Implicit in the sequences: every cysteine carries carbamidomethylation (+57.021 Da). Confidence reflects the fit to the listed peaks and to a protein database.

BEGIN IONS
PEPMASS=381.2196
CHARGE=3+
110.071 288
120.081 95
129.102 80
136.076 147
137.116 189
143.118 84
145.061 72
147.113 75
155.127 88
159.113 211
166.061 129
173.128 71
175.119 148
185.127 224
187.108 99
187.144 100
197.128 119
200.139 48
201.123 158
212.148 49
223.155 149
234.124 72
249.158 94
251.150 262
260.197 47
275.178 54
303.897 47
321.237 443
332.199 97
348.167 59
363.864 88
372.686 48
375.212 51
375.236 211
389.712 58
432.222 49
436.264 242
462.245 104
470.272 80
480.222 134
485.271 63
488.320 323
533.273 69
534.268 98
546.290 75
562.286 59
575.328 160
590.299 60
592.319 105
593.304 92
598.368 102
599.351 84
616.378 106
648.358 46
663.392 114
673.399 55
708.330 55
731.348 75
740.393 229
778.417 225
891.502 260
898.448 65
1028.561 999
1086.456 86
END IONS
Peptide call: IHLDNLDK[Label:13C(6)15N(2)]R[Label:13C(6)15N(4)]
Chance of being right: 99%
Modified residues: a heavy SILAC label on K8 and a heavy SILAC label on R9 | Mass error: -0.0 ppm | Bond coverage: 8 of 8 | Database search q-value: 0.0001 | Precursor neutral mass: 1140.637 Da
Assignments: 185.127 [y1] | 321.237 [y2] | 436.264 [y3] | 275.178 [y4++] | 663.392 [y5] | 332.199 [y5++] | 778.417 [y6] | 389.712 [y6++] | 891.502 [y7] | 1028.561 [y8] | 251.150 [b2] | 593.304 [b5] | 223.155 [a2] | 480.222 [int. HLDN] | 110.071 [immonium H]

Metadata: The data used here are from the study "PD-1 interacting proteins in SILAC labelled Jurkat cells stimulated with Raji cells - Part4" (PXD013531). Species of origin: Homo sapiens. The study identifies proteins that interact with PD-1 in Jurkat T cells expressing Twin-Strep-tagged PD-1 after contact with SILAC heavy-labelled Raji B cells, expressing or lacking PD-L1, that present the superantigen SEE. Cells were analysed before stimulation and after 2 min of stimulation, in three independent replicates. Conditions of this sample: strain: Jurkat T cells with heavy-labelled Raji B cells; material: PD-1-OST affinity-purified complexes from cell lysate; extract: Strep-Tactin affinity purification. Cleaved with trypsin. Spectrometer: Orbitrap Fusion Lumos. Processing: isotope clusters collapsed and converted to charge 1; other peaks left as measured.